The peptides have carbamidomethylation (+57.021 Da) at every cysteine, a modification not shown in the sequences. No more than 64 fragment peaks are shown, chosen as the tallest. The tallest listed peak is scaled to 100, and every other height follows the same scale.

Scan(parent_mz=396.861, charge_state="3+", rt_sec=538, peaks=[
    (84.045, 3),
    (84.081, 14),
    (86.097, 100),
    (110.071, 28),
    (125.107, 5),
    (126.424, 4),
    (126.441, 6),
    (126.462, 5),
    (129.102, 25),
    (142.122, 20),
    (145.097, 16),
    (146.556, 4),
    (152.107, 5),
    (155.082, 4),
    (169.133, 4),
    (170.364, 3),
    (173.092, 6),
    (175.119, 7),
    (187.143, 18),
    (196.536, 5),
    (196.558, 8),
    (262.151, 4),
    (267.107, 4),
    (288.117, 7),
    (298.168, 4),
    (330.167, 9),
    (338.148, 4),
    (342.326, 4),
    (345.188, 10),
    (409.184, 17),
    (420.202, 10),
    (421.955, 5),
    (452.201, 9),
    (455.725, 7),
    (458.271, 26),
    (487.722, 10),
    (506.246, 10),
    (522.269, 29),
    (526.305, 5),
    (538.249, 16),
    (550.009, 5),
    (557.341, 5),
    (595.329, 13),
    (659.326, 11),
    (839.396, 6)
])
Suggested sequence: LTADEHLM(ox)SR
Reliability: high, 99%
Modified residues: oxidation on M8
Theoretical neutral mass: 1187.5605 Da
Matched intensity: 73%
Cleavages seen: 8 of 9
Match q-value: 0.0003
Specificity: one end was not made by the enzyme
Peak assignments:
immonium E-H2O	84.045
immonium L/I	86.097
immonium H	110.071
int(TA-CO)	145.097
int(TA-H2O)	155.082
int(TA)	173.092
y1	175.119
a2	187.143
y2	262.151
int(EH)	267.107
int(TAD)	288.117
y5-CH4SO 2+	298.168
y5 2+	330.167
y3-CH4SO	345.188
y3	409.184
y7-CH4SO 2+	420.202
y7 2+	452.201
y4-CH4SO	458.271
y8 2+	487.722
y9-CH4SO 2+	506.246
y4	522.269
y9 2+	538.249
y5-CH4SO	595.329
y5	659.326
y7-CH4SO	839.396

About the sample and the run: Sample: Sordaria macrospora. The sample: strain: R19027 (wild type); genotype: wild type; genome: PRJNA391581; material: mycelium; time: 7 days; medium: BMM liquid medium; method: trypsin digestion, pH 8. The proteins were cleaved with trypsin.